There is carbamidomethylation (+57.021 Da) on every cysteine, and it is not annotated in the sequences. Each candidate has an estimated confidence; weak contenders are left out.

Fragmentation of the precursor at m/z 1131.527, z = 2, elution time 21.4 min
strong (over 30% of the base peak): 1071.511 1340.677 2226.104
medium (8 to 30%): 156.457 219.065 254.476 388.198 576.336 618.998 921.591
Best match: ENSGCFNLGVLYYQGQGVEK - low, 60%
Measured neutral mass: 2261.039 Da
Labelled peaks:
y9: 1071.51
y12: 1340.68

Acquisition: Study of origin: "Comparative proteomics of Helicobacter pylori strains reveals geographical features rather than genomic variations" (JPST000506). Bacterial cell lysates digested with trypsin, with phosphopeptide analysis; LC-MS/MS on Q Exactive and TripleTOF 5600 instruments. The sample: organism: Helicobacter pylori. Protease used: trypsin.